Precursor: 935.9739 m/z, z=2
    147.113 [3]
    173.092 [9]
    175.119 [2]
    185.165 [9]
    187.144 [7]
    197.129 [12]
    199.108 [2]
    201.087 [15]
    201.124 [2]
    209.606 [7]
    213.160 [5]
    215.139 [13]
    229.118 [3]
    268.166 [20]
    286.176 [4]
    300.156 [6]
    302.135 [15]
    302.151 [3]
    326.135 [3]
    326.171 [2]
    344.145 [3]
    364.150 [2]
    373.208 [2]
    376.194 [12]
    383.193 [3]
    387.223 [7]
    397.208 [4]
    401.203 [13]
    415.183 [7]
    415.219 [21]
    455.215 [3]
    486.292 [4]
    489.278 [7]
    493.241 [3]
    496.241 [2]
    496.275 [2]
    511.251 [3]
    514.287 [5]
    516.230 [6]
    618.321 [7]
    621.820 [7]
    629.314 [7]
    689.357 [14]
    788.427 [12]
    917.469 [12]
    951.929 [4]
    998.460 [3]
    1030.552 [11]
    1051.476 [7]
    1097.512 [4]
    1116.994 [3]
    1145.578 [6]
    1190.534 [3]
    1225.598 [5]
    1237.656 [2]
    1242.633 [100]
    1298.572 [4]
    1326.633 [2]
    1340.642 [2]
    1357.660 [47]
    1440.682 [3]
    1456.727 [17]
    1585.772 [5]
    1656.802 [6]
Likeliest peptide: ITAEVDPDLEVAEISNR
Est. probability: 99%
Molecular formula: C79H131N21O31
Precursor mass error: +0.7 ppm
Matched intensity: 84%
Bond coverage: 14 of 16
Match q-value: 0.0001
Protein match: Uncharacterized protein sll0936 (sll0936, P72861)
Position in protein: 21-37
Taxon: Synechocystis sp.
Measured neutral mass: 1869.933 Da
Labelled peaks:
    147.113 [3] = ?
    173.092 [9] = int(TA)
    175.119 [2] = y1
    185.165 [9] = ?
    187.144 [7] = a2
    197.129 [12] = b2-H2O
    199.108 [2] = ?
    201.087 [15] = int(AE)
    201.124 [2] = int(IS)
    209.606 [7] = ?
    213.160 [5] = ?
    215.139 [13] = b2
    229.118 [3] = int(EV)
    268.166 [20] = b3-H2O
    286.176 [4] = b3
    300.156 [6] = int(AEV)
    302.135 [15] = int(TAE)
    302.151 [3] = ?
    326.135 [3] = int(EVD-H2O)
    326.171 [2] = int(PDL)
    344.145 [3] = int(EVD)
    364.150 [2] = ?
    373.208 [2] = ?
    376.194 [12] = y3
    383.193 [3] = ?
    387.223 [7] = a4
    397.208 [4] = b4-H2O
    401.203 [13] = int(TAEV)
    415.183 [7] = int(AEVD)
    415.219 [21] = b4
    455.215 [3] = int(PDLE)
    486.292 [4] = a5
    489.278 [7] = y4
    493.241 [3] = ?
    496.241 [2] = ?
    496.275 [2] = b5-H2O
    511.251 [3] = ?
    514.287 [5] = b5
    516.230 [6] = ?
    618.321 [7] = y5
    621.820 [7] = y11 2+
    629.314 [7] = b6
    689.357 [14] = y6
    788.427 [12] = y7
    917.469 [12] = y8
    951.929 [4] = ?
    998.460 [3] = ?
    1030.552 [11] = y9
    1051.476 [7] = ?
    1097.512 [4] = ?
    1116.994 [3] = ?
    1145.578 [6] = y10
    1190.534 [3] = ?
    1225.598 [5] = y11-NH3
    1237.656 [2] = ?
    1242.633 [100] = y11
    1298.572 [4] = ?
    1326.633 [2] = ?
    1340.642 [2] = y12-NH3
    1357.660 [47] = y12
    1440.682 [3] = ?
    1456.727 [17] = y13
    1585.772 [5] = y14
    1656.802 [6] = y15

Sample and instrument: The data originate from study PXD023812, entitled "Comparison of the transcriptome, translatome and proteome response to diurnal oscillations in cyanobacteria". Taxon: Synechocystis sp. PCC 6803 substr. GT-I. The peptides result from digestion with trypsin. These are HCD spectra acquired on Q Exactive HF.